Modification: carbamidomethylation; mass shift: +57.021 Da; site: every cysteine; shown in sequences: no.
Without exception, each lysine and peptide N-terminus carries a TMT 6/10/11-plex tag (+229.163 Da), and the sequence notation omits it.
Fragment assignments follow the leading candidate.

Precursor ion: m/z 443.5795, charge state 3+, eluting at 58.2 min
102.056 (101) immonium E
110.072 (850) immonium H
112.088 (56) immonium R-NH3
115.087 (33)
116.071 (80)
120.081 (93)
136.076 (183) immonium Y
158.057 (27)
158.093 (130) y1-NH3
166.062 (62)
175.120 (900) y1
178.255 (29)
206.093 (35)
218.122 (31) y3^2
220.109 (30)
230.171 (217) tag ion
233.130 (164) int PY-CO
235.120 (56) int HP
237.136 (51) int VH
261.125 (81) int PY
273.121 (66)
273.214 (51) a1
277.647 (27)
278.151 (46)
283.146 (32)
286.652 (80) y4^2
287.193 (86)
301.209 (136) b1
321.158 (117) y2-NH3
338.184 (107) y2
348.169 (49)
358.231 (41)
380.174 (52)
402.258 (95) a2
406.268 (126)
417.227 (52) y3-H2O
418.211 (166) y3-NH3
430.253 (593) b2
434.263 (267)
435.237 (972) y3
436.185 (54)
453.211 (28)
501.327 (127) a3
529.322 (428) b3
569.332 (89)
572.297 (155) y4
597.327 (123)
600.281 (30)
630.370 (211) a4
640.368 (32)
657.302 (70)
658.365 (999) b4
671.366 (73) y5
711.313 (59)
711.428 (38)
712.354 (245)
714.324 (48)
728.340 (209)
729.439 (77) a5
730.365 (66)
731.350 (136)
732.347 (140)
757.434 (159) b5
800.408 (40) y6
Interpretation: AEVEVHPYR [high]
Modified residues: only the fixed ones | Precursor mass error: +6.0 ppm | Intensity explained: 75% | Bond coverage: 8 of 8 | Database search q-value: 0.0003 | Protein: Chemotaxis protein CheA (Dhaf_4155, B8FTS1) | Protein positions: 256-264 | Species: Desulfitobacterium hafniense | Observed mass: 1327.717 Da

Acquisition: Sample: Desulfitobacterium hafniense DCB-2. The sample: strain: DCB-2; material: cells; extract: OFF-Gel peptide fraction; fraction: 05. Protein digestion was performed with trypsin. The peptide ions were fragmented by HCD; the mass spectrometer was Orbitrap Fusion Lumos.